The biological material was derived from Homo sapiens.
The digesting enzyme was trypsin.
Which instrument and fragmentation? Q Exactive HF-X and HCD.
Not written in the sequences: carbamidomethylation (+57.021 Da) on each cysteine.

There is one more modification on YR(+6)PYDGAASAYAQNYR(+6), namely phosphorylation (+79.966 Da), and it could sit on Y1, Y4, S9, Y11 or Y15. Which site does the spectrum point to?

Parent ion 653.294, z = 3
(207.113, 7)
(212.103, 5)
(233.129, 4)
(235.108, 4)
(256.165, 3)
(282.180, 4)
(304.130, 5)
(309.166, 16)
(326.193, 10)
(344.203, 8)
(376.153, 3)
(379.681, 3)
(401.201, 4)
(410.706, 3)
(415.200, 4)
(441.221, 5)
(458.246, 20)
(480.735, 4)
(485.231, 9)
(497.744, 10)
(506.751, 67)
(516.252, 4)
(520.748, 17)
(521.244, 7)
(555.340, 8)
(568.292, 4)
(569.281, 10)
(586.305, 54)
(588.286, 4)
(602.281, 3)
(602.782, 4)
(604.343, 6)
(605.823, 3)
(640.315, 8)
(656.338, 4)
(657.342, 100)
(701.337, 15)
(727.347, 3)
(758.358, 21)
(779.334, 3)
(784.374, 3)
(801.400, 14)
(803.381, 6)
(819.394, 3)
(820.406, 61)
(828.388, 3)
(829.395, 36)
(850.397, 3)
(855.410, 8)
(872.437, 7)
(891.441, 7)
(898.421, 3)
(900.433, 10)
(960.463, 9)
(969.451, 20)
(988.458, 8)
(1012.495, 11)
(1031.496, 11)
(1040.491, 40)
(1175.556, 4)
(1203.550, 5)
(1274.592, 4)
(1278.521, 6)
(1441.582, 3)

With the modification on S9 there is a fit to y6^2 at 410.706, y6 at 820.406 and y7 at 891.441; with it on Y11 there is not. Localization to S9 is in line with b5 at 701.337, b6 at 758.358 and b7 at 829.395; localization to Y4 is not. y3 at 458.246, y5 at 657.342 and y6 at 820.406 will fit S9 but will not fit Y15. The peptide is YR(+6)PYDGAAS(ph)AYAQNYR(+6), with the modification on S9.

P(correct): 99%
Peak identities: 344.203 = y2 +YR(+6) | 458.246 = y3 +N | 657.342 = y5 +AQ | 820.406 = y6 +Y | 410.706 = y6^2 | 891.441 = y7 +A | 326.193 = b2 +YR(+6) | 586.305 = b4 +PY | 701.337 = b5 +D | 758.358 = b6 +G | 379.681 = b6^2 | 829.395 = b7 +A | 415.200 = b7^2 | 900.433 = b8 +A | 441.221 = y3-NH3 | 568.292 = y4-H2O | 640.315 = y5-NH3 | 803.381 = y6-NH3 | 960.463 = y8-H3PO4 | 480.735 = y8-H3PO4^2 | 1031.496 = y9-H3PO4 | 516.252 = y9-H3PO4^2 | 309.166 = b2-NH3 | 569.281 = b4-NH3 | 969.451 = b9-H3PO4 | 485.231 = b9-H3PO4^2 | 1040.491 = b10-H3PO4 | 520.748 = b10-H3PO4^2 | 1203.550 = b11-H3PO4 | 602.281 = b11-H3PO4^2 | 1274.592 = b12-H3PO4 | 801.400 = a7 | 872.437 = a8 | 207.113 = AY-CO internal | 235.108 = AY internal | 376.153 = PYD internal | 602.782 = b11-H3PO4^2 isotope